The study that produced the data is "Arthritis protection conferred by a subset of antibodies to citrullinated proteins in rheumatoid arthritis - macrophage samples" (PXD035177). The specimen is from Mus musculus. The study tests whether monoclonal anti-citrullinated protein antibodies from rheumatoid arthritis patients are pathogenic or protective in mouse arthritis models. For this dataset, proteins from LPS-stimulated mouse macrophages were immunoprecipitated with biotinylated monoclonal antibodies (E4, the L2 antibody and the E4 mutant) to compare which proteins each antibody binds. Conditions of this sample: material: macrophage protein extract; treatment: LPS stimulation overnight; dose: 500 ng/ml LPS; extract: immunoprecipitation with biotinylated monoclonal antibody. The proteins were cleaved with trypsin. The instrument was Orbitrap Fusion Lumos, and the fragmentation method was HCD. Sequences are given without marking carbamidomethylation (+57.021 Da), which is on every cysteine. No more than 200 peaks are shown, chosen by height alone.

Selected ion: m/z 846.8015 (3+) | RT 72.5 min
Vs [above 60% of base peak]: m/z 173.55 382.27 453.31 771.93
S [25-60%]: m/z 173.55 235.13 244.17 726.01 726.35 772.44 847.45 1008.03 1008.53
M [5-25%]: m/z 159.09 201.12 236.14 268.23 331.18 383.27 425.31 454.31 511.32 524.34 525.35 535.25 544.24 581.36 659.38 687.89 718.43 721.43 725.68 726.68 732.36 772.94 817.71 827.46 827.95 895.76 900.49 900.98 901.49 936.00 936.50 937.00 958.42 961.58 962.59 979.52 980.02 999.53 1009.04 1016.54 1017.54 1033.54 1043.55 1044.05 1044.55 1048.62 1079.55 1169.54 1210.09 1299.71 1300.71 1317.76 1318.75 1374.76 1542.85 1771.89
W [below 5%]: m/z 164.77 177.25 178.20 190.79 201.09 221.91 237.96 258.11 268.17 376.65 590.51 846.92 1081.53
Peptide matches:
  [+210.1984]-GNAAGSAEQPAGPTASPPKQPAVPK (good, 90%)
Chemical formula: C114H188N30O35 | Calculated mass: 2537.3853 Da | Explained intensity: 59% | Bonds covered: 14 of 24 | From protein: Formin-like protein 1 (Fmnl1, Q9JL26) | Taxon: Mus musculus | Precursor neutral mass: 2537.383 Da
Peaks accounted for: 201.09 = internal AE; 244.17 = y2; 258.11 = internal EQ; 268.17 = internal PAV; 268.23 = b1; 382.27 = b2; 383.27 = b2+i; 425.31 = a3; 453.31 = b3; 454.31 = b3+i; 511.32 = y5; 524.34 = b4; 525.35 = b4+i; 581.36 = b5; 659.38 = y13²⁺; 687.89 = y14²⁺; 721.43 = b7-H2O; 771.93 = y16²⁺; 772.44 = y16²⁺+i; 772.94 = y16²⁺+2i; 827.46 = y17-NH3²⁺; 900.49 = y18²⁺; 900.98 = y18²⁺+i; 901.49 = y18²⁺+2i; 936.00 = y19²⁺; 936.50 = y19²⁺+i; 937.00 = y19²⁺+2i; 961.58 = y9; 962.59 = y9+i; 979.52 = y20²⁺; 980.02 = y20²⁺+i; 1008.03 = y21²⁺; 1008.53 = y21²⁺+i; 1009.04 = y21²⁺+2i; 1043.55 = y22²⁺; 1044.05 = y22²⁺+i; 1044.55 = y22²⁺+2i; 1048.62 = y10; 1317.76 = y13; 1374.76 = y14; 1542.85 = y16